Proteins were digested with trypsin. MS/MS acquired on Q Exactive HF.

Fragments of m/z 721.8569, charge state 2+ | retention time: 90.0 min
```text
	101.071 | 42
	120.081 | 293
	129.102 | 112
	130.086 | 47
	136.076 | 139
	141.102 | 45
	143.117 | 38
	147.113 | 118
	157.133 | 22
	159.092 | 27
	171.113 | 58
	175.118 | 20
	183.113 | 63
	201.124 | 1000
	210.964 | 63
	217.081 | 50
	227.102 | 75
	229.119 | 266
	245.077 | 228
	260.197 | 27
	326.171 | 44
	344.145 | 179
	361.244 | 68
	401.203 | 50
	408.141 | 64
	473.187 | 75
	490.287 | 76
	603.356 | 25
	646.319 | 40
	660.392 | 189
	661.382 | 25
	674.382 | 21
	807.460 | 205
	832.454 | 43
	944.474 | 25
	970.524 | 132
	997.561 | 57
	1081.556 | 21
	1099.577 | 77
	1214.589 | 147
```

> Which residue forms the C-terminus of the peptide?
K, lysine.

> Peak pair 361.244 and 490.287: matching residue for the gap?
The separation is 129.043, consistent with glutamate (E) at residue mass 129.043.

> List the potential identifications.
DIDEYFGLETLK (very high, 99%)

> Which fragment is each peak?
201.124 → a2
120.081 → imm. F
229.119 → b2
245.077 → internal-DE
807.460 → y7
660.392 → y6
344.145 → b3
1214.589 → y10
136.076 → imm. Y
970.524 → y8
147.113 → y1
129.102 → y1-H2O
1099.577 → y9
490.287 → y4
473.187 → b4
361.244 → y3
408.141 → internal-DEY
171.113 → internal-GL
217.081 → internal-DE-CO
401.203 → internal-GLET
130.086 → y1-NH3
143.117 → internal-GL-CO
260.197 → y2
1081.556 → y9-H2O

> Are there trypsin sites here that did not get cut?
None.

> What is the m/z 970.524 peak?
The ion y8 gives the peak at m/z 970.524; it corresponds to the last 8 residues (YFGLETLK), charge 1+.